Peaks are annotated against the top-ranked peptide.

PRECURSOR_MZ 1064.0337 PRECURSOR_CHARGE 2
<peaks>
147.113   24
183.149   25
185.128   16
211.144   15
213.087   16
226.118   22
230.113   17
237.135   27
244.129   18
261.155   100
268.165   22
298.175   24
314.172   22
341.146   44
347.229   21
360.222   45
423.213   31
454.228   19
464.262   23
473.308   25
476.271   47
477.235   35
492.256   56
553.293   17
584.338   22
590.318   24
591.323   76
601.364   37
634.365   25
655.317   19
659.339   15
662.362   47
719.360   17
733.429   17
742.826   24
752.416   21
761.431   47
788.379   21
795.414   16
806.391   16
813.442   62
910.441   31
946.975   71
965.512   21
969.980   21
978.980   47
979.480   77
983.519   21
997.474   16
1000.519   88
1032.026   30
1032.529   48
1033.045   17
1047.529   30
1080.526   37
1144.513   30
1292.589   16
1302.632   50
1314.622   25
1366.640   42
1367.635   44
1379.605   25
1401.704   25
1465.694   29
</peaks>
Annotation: 147.113 y1, 261.155 y2, 360.222 y3, 473.308 y4, 601.364 y5, 813.442 y7, 1047.529 y9, 655.317 y11(2+), 1366.640 y12, 1465.694 y13, 978.980 y18(2+), 268.165 b3, 662.362 b7, 761.431 b8, 965.512 b10, 1080.526 b11, 1314.622 b13, 244.129 y2-NH3, 584.338 y5-NH3, 983.519 y9-CH4SO, 1144.513 y10-H2O, 1292.589 y11-NH3, 1302.632 y12-CH4SO, 1401.704 y13-CH4SO, 946.975 y18-CH4SO(2+), 969.980 y18-H2O(2+), 634.365 a7, 1032.026 parent-CH4SO(2+), 298.175 internal PLS, 341.146 internal PDQ, 454.228 internal PDQL, 492.256 internal PLSGH, 553.293 internal PDQLV, 591.323 internal PLSGHV, 979.480 y18(2+)+i, 1032.529 parent-CH4SO(2+)+i, 1367.635 y12+i
Call: AVPLSGHVGFDSM(ox)PDQLVNK [99%]
Modified residues: oxidation on M13
Calculated mass: 2126.0466 Da
Precursor mass error: +2.9 ppm
Matched intensity: 68%
Backbone bonds with an ion: 13 of 19
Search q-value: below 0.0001
Protein match: Septin (septin6, A0A8M2BKJ6)
Species: Danio rerio
Observed mass: 2126.053 Da
Residues whose order the peaks leave open: A1-V2, L4-H7, S12-M13, P14-D15

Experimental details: The specimen is from Danio rerio. Sample conditions: material: whole brain homogenate. Enzyme used for proteolysis: trypsin. Measurements were performed with Q Exactive as the instrument.